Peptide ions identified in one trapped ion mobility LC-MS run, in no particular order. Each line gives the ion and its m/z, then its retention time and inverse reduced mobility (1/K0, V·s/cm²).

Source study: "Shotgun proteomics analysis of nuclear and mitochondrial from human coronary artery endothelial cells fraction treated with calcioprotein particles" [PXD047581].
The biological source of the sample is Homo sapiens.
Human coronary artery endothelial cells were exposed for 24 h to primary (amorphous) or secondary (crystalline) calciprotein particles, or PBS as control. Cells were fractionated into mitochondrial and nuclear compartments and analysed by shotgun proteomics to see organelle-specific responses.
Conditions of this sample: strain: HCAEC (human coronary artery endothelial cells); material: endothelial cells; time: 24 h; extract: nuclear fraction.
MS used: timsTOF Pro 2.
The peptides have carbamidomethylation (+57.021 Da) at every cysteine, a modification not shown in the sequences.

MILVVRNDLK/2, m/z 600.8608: 22.7 min, 1/K0 0.950
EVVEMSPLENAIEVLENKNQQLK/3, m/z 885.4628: 49.0 min, 1/K0 1.065
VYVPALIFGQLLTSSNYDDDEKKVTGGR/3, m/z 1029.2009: 50.1 min, 1/K0 1.142
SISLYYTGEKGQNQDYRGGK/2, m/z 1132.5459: 15.6 min, 1/K0 1.221
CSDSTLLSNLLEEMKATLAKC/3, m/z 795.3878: 52.7 min, 1/K0 0.987
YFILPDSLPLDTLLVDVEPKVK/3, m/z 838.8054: 53.2 min, 1/K0 1.054
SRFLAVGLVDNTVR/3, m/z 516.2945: 31.1 min, 1/K0 0.851
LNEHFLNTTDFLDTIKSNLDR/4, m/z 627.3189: 46.2 min, 1/K0 0.886
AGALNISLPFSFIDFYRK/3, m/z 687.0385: 51.8 min, 1/K0 0.933
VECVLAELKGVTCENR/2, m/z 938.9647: 31.2 min, 1/K0 1.208
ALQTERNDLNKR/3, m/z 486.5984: 7.6 min, 1/K0 0.782
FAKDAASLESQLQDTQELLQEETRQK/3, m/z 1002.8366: 40.7 min, 1/K0 1.142
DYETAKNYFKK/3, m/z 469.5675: 12.0 min, 1/K0 0.742
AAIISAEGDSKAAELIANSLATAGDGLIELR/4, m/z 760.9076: 51.8 min, 1/K0 1.015
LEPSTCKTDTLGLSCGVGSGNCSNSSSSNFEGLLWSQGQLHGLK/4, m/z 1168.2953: 42.6 min, 1/K0 1.202
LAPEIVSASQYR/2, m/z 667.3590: 23.6 min, 1/K0 1.008
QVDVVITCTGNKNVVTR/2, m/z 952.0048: 19.8 min, 1/K0 1.222
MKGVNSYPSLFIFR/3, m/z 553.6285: 40.7 min, 1/K0 0.768
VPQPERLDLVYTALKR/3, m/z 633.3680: 31.8 min, 1/K0 0.908
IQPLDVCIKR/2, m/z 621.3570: 21.1 min, 1/K0 0.939
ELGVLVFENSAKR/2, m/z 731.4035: 29.4 min, 1/K0 1.053
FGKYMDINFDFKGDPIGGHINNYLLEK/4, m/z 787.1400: 44.0 min, 1/K0 1.017
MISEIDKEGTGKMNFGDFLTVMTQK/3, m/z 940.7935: 44.6 min, 1/K0 1.064
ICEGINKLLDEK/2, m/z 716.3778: 24.0 min, 1/K0 1.031
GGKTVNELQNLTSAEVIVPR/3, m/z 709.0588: 35.4 min, 1/K0 0.971
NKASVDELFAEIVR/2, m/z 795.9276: 41.5 min, 1/K0 1.061
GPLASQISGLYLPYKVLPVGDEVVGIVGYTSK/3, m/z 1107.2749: 51.6 min, 1/K0 1.159
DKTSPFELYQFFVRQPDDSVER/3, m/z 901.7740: 46.4 min, 1/K0 0.985
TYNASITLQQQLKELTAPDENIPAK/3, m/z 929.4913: 41.7 min, 1/K0 1.124
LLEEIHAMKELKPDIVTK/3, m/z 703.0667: 30.8 min, 1/K0 0.959
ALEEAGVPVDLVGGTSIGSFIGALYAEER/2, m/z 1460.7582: 53.3 min, 1/K0 1.413
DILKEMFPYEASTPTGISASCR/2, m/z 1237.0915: 43.4 min, 1/K0 1.307
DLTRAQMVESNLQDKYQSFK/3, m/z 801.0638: 29.1 min, 1/K0 1.014
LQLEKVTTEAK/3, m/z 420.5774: 13.8 min, 1/K0 0.750